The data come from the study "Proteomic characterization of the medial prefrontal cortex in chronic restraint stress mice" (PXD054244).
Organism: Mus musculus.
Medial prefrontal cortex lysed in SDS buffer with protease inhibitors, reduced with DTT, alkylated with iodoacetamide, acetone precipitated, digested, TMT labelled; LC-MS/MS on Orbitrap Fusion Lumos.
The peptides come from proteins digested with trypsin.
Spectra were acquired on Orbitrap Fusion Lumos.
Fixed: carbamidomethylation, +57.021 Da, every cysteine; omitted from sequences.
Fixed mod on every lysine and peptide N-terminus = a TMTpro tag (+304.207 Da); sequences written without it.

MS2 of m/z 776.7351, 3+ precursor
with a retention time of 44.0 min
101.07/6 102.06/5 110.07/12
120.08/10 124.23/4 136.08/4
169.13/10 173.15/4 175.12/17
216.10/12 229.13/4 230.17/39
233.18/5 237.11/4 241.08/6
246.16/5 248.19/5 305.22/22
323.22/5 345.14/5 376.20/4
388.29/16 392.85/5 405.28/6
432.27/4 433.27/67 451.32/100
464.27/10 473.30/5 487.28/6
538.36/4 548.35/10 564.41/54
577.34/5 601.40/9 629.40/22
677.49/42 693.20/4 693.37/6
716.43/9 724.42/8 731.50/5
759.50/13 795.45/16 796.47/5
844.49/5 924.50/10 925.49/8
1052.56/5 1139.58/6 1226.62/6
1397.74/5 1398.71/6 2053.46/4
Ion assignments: 175.12 [y(1)], 246.16 [y(2)], 464.27 [y(4)], 577.34 [y(5)], 724.42 [y(6)], 795.45 [y(7)], 924.50 [y(8)], 1052.56 [y(9)], 1139.58 [y(10)], 1226.62 [y(11)], 433.27 [b(1)], 629.40 [b(3)], 716.43 [b(4)], 844.49 [b(5)], 229.13 [y(2)-17], 376.20 [y(3)-17], 405.28 [a(1)], 601.40 [a(3)], 345.14 [int SQE], 101.07 [imm. Q], 102.06 [imm. E], 120.08 [imm. F], 305.22 [tag ion]
Suggested sequence: QPVSQEESSQEAFIAFAR, probability 0.99
Chemical formula: C96[13C]7H159N25[15N]2O34
Precursor mass error: +5.0 ppm
Share of listed intensity explained: 39%
Bond coverage: 14 of 17
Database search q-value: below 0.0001
Protein's organism: Mus musculus
Stretches of unproven order: P2-V3, A15-F16